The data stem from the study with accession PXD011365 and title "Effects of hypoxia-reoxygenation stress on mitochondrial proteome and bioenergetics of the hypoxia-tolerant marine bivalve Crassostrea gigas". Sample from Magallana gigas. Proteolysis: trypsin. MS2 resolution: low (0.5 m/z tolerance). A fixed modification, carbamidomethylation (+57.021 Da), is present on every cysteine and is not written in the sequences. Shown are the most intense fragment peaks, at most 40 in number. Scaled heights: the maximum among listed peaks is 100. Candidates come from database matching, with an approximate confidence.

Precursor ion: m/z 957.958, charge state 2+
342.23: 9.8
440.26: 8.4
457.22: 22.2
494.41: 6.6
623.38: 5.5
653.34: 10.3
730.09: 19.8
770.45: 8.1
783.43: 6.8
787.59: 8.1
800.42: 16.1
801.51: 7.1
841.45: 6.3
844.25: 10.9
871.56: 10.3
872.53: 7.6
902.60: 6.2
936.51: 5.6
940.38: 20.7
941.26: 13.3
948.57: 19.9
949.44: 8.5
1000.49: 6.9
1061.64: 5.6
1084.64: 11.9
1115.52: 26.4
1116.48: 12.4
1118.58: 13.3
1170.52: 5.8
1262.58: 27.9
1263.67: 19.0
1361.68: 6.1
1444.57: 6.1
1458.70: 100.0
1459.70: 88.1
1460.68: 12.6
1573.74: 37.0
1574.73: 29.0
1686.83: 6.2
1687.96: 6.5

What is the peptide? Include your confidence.
NNLDPVFDETFEFSLK
Certainty: confident

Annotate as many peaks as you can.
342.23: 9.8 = b(3)
440.26: 8.4 = b(4)-NH3
457.22: 22.2 = b(4)
494.41: 6.6 = y(4)
623.38: 5.5 = y(5)
653.34: 10.3 = b(6)
730.09: 19.8 = y(12)^2
770.45: 8.1 = y(6)
783.43: 6.8 = b(7)-NH3
787.59: 8.1 = y(13)^2
800.42: 16.1 = b(7)
801.51: 7.1 = b(7)+i
841.45: 6.3 = ?
844.25: 10.9 = y(14)^2
871.56: 10.3 = y(7)
872.53: 7.6 = ?
902.60: 6.2 = ?
936.51: 5.6 = ?
940.38: 20.7 = ?
941.26: 13.3 = ?
948.57: 19.9 = ?
949.44: 8.5 = ?
1000.49: 6.9 = y(8)
1061.64: 5.6 = ?
1084.64: 11.9 = ?
1115.52: 26.4 = y(9)
1116.48: 12.4 = y(9)+i
1118.58: 13.3 = ?
1170.52: 5.8 = ?
1262.58: 27.9 = y(10)
1263.67: 19.0 = y(10)+i
1361.68: 6.1 = y(11)
1444.57: 6.1 = ?
1458.70: 100.0 = y(12)
1459.70: 88.1 = y(12)+i
1460.68: 12.6 = ?
1573.74: 37.0 = y(13)
1574.73: 29.0 = y(13)+i
1686.83: 6.2 = y(14)
1687.96: 6.5 = y(14)+i

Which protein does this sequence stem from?
Extended synaptotagmin-2 (A0A8W8NU13), residues 736 to 751 (shared; other genes: 3).

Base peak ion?
Assignment for m/z 1458.70: y(12), i.e. the last 12 residues (PVFDETFEFSLK), charge 1+.